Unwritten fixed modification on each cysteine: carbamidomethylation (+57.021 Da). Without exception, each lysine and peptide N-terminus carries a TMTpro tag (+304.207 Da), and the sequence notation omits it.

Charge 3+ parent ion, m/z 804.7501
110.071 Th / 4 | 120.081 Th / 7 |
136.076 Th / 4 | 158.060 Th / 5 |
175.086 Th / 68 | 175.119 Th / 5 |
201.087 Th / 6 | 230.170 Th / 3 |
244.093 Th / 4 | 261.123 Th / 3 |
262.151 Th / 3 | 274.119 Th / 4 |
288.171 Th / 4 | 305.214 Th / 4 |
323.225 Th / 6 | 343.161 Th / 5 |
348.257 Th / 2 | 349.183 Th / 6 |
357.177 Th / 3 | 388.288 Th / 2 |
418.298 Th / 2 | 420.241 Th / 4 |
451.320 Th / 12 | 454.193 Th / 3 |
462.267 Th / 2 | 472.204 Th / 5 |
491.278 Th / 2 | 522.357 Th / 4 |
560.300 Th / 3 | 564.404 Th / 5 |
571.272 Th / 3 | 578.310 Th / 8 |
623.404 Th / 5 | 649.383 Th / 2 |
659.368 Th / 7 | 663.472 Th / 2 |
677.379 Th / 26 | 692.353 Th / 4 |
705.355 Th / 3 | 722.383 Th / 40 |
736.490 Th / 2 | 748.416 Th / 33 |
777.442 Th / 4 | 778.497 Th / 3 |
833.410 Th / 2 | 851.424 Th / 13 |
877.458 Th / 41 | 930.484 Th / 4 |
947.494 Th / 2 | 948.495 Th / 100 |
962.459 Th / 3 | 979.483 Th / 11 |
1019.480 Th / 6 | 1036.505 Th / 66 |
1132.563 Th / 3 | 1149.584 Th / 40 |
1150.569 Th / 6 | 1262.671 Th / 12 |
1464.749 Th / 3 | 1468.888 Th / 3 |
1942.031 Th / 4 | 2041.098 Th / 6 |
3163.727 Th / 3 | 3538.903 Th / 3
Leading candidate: DASVAEAW[+15.9949]LLGQEPYLSSR
Conf.: 90%
Could also be: -
PTMs: oxidation on W8; Elemental formula: C101[13C]7H167N25[15N]2O35; Monoisotopic mass: 2411.2293 Da; Mass error: -0.4 ppm; Source protein: Spectrin beta chain (Sptbn1, A6JQC5); Observed mass: 2411.228 Da; Stretches of unproven order: P14-Y15
Explained peaks:
136.076 → immonium Y
175.119 → y1
201.087 → internal-AE
261.123 → internal-PY
262.151 → y2
274.119 → internal-AW[+15.9949]
305.214 → whole tag
349.183 → y3
420.241 → b1
462.267 → y4
491.278 → b2
560.300 → b3-18
578.310 → b3
649.383 → a4
659.368 → b4-18
677.379 → b4
705.355 → y6-17
722.383 → y6
748.416 → b5
833.410 → y7-18
851.424 → y7
877.458 → b6
930.484 → b7-18
948.495 → b7
962.459 → y8-17
979.483 → y8
1019.480 → y9-17
1036.505 → y9
1132.563 → b8-18
1149.584 → y10
1150.569 → b8
1262.671 → y11
1464.749 → y12

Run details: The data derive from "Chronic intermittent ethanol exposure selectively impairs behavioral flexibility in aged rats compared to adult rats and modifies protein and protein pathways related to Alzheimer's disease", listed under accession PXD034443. The biological material was derived from Rattus norvegicus. Conditions of this sample: material: hippocampus; time: aged (70 weeks old at start); tmt mix: ethanol gavage and water gavage rats; fraction: 21. Protease: trypsin. Mass spectrometer: Q Exactive HF.